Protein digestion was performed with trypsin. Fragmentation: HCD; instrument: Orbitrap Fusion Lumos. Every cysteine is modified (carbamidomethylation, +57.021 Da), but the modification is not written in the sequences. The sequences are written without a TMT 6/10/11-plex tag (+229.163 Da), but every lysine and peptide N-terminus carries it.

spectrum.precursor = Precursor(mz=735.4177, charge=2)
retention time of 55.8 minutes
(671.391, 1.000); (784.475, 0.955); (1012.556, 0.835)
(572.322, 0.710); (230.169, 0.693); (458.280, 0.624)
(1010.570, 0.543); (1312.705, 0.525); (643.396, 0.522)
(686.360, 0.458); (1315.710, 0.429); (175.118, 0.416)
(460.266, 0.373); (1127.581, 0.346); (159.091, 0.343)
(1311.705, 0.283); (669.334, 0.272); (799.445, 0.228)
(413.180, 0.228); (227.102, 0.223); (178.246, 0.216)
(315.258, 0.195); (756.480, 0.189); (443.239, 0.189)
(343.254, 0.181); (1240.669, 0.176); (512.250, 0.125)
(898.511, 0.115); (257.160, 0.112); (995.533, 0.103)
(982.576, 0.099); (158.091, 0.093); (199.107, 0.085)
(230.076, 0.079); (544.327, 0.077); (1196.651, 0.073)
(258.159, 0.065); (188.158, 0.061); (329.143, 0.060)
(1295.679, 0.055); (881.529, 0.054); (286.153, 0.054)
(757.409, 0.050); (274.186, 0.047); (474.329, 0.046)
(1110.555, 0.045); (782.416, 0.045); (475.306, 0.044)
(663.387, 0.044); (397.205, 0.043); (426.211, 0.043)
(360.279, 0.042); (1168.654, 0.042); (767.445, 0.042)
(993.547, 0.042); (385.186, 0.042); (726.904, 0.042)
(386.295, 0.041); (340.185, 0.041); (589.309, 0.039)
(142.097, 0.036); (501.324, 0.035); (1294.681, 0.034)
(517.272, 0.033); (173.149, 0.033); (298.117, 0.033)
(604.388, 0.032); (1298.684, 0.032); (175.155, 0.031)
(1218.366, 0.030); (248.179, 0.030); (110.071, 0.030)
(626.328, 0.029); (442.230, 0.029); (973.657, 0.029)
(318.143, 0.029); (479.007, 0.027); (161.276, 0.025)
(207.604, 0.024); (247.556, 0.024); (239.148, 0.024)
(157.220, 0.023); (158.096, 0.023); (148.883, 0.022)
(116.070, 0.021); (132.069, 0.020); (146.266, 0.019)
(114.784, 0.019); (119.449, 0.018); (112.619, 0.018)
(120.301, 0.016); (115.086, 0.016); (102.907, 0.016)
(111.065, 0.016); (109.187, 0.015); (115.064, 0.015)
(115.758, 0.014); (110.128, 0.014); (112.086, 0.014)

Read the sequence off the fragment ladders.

Neutral precursor mass: 1468.821 Da, from m/z 735.4177 at charge 2+.

y ladder, starting at 19.018 for water plus a proton, read from the C-terminus:
y1 175.118: +156.100 = R
y2 274.186: +99.068 = V
y3 460.266: +186.080 = W
y4 589.309: +129.043 = E
y5 686.360: +97.051 = P
y6 799.445: +113.085 = L/I
y7 898.511: +99.066 = V
y8 1012.556: +114.045 = N
y9 1127.581: +115.025 = D
Taking the last y ion from MH+ leaves 342.25 = L/I with the terminal +229.16

Reading the b ions from the N-terminus, with a proton (1.007) as the start:
b1 343.254: +342.247 = L/I with the terminal +229.16
b2 458.280: +115.026 = D
b3 572.322: +114.042 = N
b4 671.391: +99.069 = V
b5 784.475: +113.084 = L/I
b6 881.529: +97.054 = P
b7 1010.570: +129.041 = E
b8 1196.651: +186.081 = W
From the last b ion to the whole peptide (MH+ - H2O): 255.17 = tentatively R + V, order unknown

Matched to LDNVLPEWVR, 1468.824 Da calc. The masses do not tell L from I, so that choice is not read from the ladders.

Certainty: 0.99
Fragment assignments: {"imm R-17": 112.086, "y1-17": 158.091, "imm W": 159.091, "y1": 175.118, "int PE-28": 199.107, "int PE": 227.102, "int DN": 230.076, "whole tag": 230.169, "y2-17": 257.160, "int WV-28": 258.159, "y2": 274.186, "int WV": 286.153, "a1": 315.258, "int DNV": 329.143, "int LPE": 340.185, "b1": 343.254, "int PEW": 413.180, "int DNVL": 442.230, "y3-17": 443.239, "b2": 458.280, "y3": 460.266, "int PEWV": 512.250, "a3": 544.327, "b3": 572.322, "y4": 589.309, "a4": 643.396, "y5-17": 669.334, "b4": 671.391, "y5": 686.360, "precursor-17^2": 726.904, "a5": 756.480, "b5-17": 767.445, "y6-17": 782.416, "b5": 784.475, "y6": 799.445, "b6": 881.529, "y7": 898.511, "a7": 982.576, "b7-17": 993.547, "y8-17": 995.533, "b7": 1010.570, "y8": 1012.556, "y9-17": 1110.555, "y9": 1127.581, "a8": 1168.654, "b8": 1196.651}